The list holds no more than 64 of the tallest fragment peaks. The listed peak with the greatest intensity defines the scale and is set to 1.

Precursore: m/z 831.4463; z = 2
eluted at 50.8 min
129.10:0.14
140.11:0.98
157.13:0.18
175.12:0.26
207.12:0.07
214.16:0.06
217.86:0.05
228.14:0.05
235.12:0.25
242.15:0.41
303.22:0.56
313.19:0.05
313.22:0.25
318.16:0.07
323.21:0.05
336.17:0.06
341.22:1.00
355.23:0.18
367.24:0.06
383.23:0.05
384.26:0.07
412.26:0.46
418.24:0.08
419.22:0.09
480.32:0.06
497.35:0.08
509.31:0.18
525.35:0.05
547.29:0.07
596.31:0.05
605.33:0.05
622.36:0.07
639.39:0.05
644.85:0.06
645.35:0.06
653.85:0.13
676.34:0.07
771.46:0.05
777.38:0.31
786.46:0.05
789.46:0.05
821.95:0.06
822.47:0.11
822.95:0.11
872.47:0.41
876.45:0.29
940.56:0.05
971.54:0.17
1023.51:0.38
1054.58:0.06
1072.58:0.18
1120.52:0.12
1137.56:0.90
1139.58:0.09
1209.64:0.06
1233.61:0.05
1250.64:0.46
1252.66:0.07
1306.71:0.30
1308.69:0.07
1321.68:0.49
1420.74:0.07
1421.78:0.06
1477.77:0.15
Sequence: K[Propionyl]GVAINFVTEEDKR (high, 85%) / [Propionyl]-KGVAINFVTEEDKR (very low, 5%)
Chemical formula: C73H120N20O24 | Theoretical neutral mass: 1660.8784 Da | Matched intensity: 60% | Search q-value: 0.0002 | Protein match: Eukaryotic initiation factor 4A-II (EIF4A2, Q14240) | Protein positions: 370-383
Peak identities under the best match:
341.22  b3
1137.56  y9
303.22  y2
1321.68  y11
412.26  b4
1250.64  y10
242.15  b2
1023.51  y8
777.38  y6
876.45  y7
175.12  y1
313.22  a3
157.13  a1
1477.77  y13
1120.52  y9-NH3
418.24  y3
1420.74  y12
676.34  y5
547.29  y4
622.36  b6-NH3
384.26  a4
214.16  a2
323.21  b3-H2O
228.14  int(IN)
1233.61  y10-NH3
786.46  b7
639.39  b6

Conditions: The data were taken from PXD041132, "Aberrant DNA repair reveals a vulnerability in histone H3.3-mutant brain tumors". Origin (species): Homo sapiens. Recorded for this sample: strain: U2OS; material: cells (histone gel bands from total extract). Proteins were cut into peptides with trypsin. Instrument and fragmentation method: Q Exactive HF, HCD.